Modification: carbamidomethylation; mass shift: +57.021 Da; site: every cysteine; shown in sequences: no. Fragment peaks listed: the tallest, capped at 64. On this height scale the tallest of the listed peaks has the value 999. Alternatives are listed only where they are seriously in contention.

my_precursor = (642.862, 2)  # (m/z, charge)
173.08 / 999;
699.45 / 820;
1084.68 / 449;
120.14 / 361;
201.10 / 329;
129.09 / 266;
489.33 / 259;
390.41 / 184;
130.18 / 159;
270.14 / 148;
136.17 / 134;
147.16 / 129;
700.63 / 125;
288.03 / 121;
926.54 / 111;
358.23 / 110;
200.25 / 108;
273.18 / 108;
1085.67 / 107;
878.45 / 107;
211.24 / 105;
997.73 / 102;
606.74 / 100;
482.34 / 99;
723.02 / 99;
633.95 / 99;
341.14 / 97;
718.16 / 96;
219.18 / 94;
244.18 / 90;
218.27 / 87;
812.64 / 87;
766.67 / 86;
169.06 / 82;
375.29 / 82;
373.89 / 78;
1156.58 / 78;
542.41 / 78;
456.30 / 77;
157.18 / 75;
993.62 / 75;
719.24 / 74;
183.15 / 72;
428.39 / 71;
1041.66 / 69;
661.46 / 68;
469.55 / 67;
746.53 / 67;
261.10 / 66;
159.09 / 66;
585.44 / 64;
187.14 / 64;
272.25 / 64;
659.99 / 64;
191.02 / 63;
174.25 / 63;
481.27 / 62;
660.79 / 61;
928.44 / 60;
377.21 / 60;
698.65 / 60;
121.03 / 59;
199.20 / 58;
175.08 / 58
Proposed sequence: TVSANIPIVGDAK - firm
Modified residues: none
Share of listed intensity explained: 57%
Cleavages seen: 9 of 12
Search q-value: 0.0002
Neutral mass: 1283.709 Da
Residues the ladder does not order: T1-V2, P7-I8, G10-D11
Explained peaks:
129.09  y1-H2O
147.16  y1
173.08  a2
183.15  b2-H2O
200.25  y2-H2O
201.10  b2
218.27  y2
270.14  b3-H2O
341.14  b4-H2O
390.41  y4
456.30  b5-NH3
489.33  y5
585.44  y6-NH3
633.95  parent-H2O^2
699.45  y7
700.63  y7 isotope
812.64  y8
878.45  b9-NH3
926.54  y9
997.73  y10
1084.68  y11
1085.67  y11 isotope

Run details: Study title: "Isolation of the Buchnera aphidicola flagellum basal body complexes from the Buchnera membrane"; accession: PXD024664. Sample origin: Buchnera aphidicola str. APS (Acyrthosiphon pisum). Sample conditions: strain: APS (symbiont of Acyrthosiphon pisum); material: Buchnera cells isolated from pea aphids; host: Acyrthosiphon pisum line LSR1, 4th instar. enzyme=trypsin. The mass spectrometer was Orbitrap Fusion. MS2 resolution: low (0.5 m/z tolerance).